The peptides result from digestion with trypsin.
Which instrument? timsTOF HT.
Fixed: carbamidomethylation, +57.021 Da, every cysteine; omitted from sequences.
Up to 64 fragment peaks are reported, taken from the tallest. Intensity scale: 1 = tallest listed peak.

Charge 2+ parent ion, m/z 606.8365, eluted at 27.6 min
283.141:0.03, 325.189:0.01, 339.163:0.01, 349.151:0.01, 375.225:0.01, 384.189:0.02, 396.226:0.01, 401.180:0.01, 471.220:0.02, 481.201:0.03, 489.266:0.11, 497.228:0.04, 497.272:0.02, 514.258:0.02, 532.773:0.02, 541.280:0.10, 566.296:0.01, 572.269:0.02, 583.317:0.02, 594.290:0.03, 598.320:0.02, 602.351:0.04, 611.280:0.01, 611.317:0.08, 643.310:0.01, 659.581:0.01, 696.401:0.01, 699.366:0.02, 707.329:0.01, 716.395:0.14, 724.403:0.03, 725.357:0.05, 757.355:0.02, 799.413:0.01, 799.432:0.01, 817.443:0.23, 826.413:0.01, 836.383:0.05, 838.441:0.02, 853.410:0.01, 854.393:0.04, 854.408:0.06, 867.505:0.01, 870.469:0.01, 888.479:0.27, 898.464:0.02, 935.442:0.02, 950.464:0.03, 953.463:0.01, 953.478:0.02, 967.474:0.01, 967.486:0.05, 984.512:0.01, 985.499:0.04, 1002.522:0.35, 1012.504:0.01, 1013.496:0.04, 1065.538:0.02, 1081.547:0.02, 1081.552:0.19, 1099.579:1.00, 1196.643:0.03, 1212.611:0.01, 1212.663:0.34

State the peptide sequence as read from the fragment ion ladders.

From precursor m/z 606.8365 and charge 2+, the neutral mass comes to 1211.658 Da.

We read the y series from the C-terminus, starting from water plus a proton (19.018):
y(n) 375.225: +356.207 = unidentified residues
y(n) 489.266: +114.041 = N
y(n) 602.351: +113.085 = L/I
y(n) 716.395: +114.044 = N
y(n) 817.443: +101.048 = T
y(n) 888.479: +71.036 = A
y(n) 1002.522: +114.043 = N
y(n) 1099.579: +97.057 = P
Gap from the last y ion to MH+: 113.09 = L/I

Here is the b series, read from the N-terminus and starting from a proton (1.007):
b(n) 325.189: +324.182 = unidentified residues
b(n) 396.226: +71.037 = A
b(n) 497.272: +101.046 = T
b(n) 611.317: +114.045 = N
b(n) 724.403: +113.086 = L/I
b(n) 838.441: +114.038 = N
b(n) 967.486: +129.045 = E
Delta (MH+ - H2O - last b): 227.17 = a gap that may be K + V (this step gives no order)

These singly charged ions give only part of the sequence: LPNATNLNE{227.17}. Any L could be I.

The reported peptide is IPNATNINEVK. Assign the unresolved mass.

227.17 = VK (calculated 227.163)
Its calculated mass is 1211.651 Da, and the precursor gives 1211.658.

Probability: 99%
Fragment annotation: internal PNA = 283.14, b(3) = 325.19, y(3) = 375.23, internal PNAT = 384.19, b(4) = 396.23, internal NATN = 401.18, internal NINE = 471.22, y(4) = 489.27, b(5) = 497.27, y(10)-H2O^2 = 541.28, a(6) = 583.32, b(6)-NH3 = 594.29, parent-NH3^2 = 598.32, y(5) = 602.35, b(6) = 611.32, a(7) = 696.40, y(6)-NH3 = 699.37, y(6) = 716.40, b(7) = 724.40, y(7)-H2O = 799.43, y(7) = 817.44, b(8) = 838.44, y(8)-H2O = 870.47, y(8) = 888.48, b(9)-NH3 = 950.46, b(9) = 967.49, y(9)-H2O = 984.51, y(9)-NH3 = 985.50, y(9) = 1002.52, y(10)-H2O = 1081.55, y(10) = 1099.58, parent = 1212.66